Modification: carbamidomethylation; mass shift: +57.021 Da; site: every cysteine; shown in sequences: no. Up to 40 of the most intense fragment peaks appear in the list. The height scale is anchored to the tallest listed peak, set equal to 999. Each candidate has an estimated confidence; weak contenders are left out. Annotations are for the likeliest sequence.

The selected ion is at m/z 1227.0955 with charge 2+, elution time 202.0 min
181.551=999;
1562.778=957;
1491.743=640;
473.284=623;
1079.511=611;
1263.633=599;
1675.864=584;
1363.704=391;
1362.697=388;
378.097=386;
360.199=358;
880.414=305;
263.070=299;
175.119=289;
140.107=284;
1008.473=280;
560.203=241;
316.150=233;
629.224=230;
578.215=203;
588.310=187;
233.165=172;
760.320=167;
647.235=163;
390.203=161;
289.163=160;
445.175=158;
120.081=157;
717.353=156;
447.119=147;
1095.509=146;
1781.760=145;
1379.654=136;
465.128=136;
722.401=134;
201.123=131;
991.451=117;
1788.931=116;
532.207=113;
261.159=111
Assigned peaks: 1562.778 -> y13, 1491.743 -> y12, 473.284 -> y4, 1079.511 -> y9, 1263.633 -> y10, 1675.864 -> y14, 1363.704 -> y11 iso1, 1362.697 -> y11, 378.097 -> int(DM[Oxidation]D), 360.199 -> y3, 880.414 -> y7, 263.070 -> int(DM[Oxidation]), 175.119 -> y1, 1008.473 -> y8, 560.203 -> b5-H2O, 316.150 -> b3, 578.215 -> b5, 588.310 -> y5, 760.320 -> b7-H2O, 647.235 -> b6-H2O, 289.163 -> y2, 445.175 -> b4-H2O, 717.353 -> y6, 465.128 -> int(DM[Oxidation]DS), 201.123 -> b2, 991.451 -> y8-NH3
Call: SLDM[Oxidation]DSIIAEVK[Propionyl]AQYEDIANR (90%)
Calculated mass: 2452.1792 Da
Mass error: -1.1 ppm
Bonds covered: 17 of 20
Species: Homo sapiens
Observed mass: 2452.176 Da
Order not shown by the fragments: S1-L2, M4-D5, S6-I7

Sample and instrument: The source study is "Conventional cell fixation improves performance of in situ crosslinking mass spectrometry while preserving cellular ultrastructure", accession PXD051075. The study's record names Escherichia coli and Homo sapiens. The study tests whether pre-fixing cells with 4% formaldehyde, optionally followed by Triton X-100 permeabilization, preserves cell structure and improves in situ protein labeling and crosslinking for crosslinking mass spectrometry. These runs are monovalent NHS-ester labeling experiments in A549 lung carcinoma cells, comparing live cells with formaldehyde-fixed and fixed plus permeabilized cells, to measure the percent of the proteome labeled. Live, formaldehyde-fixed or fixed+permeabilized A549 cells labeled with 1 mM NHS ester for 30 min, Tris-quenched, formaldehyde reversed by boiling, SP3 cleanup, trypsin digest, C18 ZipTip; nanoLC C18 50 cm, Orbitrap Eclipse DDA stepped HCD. Sample details: strain: A549; material: cells; treatment: 4% formaldehyde fixation; dose: 1 mM labeling reagent; time: 30 min labeling; medium: Ham's F-12K with 10% FBS. Enzymatic digestion was performed using trypsin. Instrument: Orbitrap Eclipse (fragmentation by HCD).